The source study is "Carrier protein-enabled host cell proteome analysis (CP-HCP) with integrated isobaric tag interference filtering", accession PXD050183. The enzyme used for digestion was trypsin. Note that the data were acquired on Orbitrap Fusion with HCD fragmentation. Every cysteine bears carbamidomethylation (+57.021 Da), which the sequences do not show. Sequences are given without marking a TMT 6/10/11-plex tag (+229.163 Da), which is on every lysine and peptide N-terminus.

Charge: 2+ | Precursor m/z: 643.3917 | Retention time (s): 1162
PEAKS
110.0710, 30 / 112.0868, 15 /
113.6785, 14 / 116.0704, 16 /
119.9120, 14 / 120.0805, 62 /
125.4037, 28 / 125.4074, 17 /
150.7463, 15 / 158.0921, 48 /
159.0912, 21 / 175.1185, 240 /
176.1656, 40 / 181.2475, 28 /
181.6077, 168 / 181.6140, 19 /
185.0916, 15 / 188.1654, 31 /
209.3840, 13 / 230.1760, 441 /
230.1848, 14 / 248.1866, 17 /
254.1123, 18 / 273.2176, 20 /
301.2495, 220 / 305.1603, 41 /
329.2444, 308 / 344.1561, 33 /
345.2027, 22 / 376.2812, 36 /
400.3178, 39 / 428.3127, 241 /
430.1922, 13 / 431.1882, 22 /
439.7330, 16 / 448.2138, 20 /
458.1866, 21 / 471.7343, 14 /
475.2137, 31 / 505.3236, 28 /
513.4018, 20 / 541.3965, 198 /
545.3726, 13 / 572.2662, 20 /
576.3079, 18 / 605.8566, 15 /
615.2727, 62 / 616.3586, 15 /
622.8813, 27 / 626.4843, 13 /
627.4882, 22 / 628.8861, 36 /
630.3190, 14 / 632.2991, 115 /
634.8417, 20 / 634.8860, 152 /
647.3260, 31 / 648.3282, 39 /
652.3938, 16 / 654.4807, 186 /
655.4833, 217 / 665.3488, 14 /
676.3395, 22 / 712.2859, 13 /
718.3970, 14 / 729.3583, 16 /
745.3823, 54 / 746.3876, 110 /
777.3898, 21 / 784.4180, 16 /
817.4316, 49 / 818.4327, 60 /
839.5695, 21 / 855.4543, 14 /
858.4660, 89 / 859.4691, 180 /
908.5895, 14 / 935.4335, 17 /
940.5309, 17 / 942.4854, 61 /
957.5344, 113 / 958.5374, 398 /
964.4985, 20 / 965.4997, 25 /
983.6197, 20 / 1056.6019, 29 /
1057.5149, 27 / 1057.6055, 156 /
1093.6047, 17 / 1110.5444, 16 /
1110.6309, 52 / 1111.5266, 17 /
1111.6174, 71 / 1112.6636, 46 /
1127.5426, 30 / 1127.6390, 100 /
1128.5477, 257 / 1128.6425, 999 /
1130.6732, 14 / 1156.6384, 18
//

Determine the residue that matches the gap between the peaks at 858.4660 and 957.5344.
With a residue mass of 99.0684, valine (V) matches the gap of 99.0684.

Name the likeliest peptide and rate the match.
VVILPSSGER (0.99)

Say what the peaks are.
175.1185 → y1
654.4807 → b4
632.2991 → y6
957.5344 → y9
858.4660 → y8
615.2727 → y6-NH3
745.3823 → y7
158.0921 → y1-NH3
344.1561 → y3-NH3
431.1882 → y4-NH3
458.1866 → int. PSSGE
448.2138 → y4
112.0868 → imm R-NH3

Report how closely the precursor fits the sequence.
The computed m/z is 643.3875; the error is therefore +6.5 ppm.

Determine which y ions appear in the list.
y1, y4, y6, y7, y8 and y9.

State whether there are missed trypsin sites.
No missed sites.